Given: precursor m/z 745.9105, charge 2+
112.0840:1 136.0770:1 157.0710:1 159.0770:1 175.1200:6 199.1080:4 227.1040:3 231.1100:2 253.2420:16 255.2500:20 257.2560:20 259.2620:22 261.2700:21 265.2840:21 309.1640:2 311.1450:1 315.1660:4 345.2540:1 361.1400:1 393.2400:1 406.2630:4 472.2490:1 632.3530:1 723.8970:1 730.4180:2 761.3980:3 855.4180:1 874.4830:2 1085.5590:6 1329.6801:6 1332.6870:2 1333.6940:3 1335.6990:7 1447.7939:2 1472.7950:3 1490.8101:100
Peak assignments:
175.1200 y1
730.4180 y6
1085.5590 y9
406.2630 b1
632.3530 b3
761.3980 b4
874.4830 b5
472.2490 y4-NH3
1490.8101 prec
Top hit: [TMTpro]-TPEELQNSLR (90%)
Modified residues: a TMTpro tag on the N-terminus
Elemental formula: C57[13C]7H108N16[15N]2O22
Intensity explained: 43%
Backbone bonds with an ion: 5 of 9
Precursor neutral mass: 1489.806 Da
Residues the ladder does not order: P2-E3, Q6-L9

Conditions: The sample was taken from Cricetulus griseus. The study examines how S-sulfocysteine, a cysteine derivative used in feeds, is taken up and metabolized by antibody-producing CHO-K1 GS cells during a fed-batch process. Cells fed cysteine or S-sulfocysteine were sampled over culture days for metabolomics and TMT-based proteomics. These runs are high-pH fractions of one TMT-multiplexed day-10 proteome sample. Sample conditions: run type: fraction series; strain: CHO-K1 GS; material: cells; extract: tryptic peptides, high pH reversed-phase fraction; fraction: fraction 2. Proteolysis was carried out with trypsin. Instrument of acquisition: timsTOF Pro.